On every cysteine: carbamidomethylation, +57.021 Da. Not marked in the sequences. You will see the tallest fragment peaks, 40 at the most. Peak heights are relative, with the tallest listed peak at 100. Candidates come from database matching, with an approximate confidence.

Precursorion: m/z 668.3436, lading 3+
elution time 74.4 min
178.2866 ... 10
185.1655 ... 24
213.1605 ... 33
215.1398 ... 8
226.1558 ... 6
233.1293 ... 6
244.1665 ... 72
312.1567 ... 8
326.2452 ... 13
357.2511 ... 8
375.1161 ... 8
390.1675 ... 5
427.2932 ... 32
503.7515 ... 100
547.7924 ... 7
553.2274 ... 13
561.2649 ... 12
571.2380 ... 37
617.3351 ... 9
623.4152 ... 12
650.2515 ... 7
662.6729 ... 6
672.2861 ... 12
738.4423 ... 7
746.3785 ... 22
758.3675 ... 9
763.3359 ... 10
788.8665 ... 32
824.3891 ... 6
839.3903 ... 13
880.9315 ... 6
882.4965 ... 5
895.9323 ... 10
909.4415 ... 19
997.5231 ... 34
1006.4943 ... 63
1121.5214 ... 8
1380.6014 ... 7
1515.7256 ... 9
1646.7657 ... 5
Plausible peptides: {"LVITPVDGSDPYEEMIPK": "99%"}
Mods: none | Calculated monoisotopic mass: 2001.9969 Da | Backbone bonds with an ion: 13 of 17 | Organism: Escherichia coli | Residues whose order the peaks leave open: L1-V2, P5-V6, G8-S9, P17-K18
Assigned peaks: a2 185.1655, b2 213.1605, internal IT 215.1398, y2-H2O 226.1558, y2 244.1665, internal PVD 312.1567, b3 326.2452, y3 357.2511, internal DGSD 375.1161, internal PYE 390.1675, b4 427.2932, y8(2+) 503.7515, y9(2+) 561.2649, internal PVDGSD 571.2380, y5 617.3351, b6 623.4152, internal PYEEM 650.2515, p-NH3(3+) 662.6729, b7 738.4423, y6 746.3785, internal PYEEMI 763.3359, y14(2+) 788.8665, y15(2+) 839.3903, b9 882.4965, y16(2+) 895.9323, y7 909.4415, b10 997.5231, y8 1006.4943, y9 1121.5214, y12 1380.6014, b14 1515.7256, b15 1646.7657

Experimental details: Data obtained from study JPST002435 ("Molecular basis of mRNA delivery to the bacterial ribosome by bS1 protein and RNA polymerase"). The sample comes from Escherichia coli. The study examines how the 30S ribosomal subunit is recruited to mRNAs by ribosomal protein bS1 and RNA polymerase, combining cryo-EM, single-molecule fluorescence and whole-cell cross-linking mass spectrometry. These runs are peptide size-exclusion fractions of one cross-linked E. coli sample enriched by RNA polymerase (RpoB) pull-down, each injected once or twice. Sample details: fraction: peptide SEC fraction 8. Enzyme used for proteolysis: trypsin. Acquisition details: instrument Orbitrap Fusion Lumos, fragmentation HCD.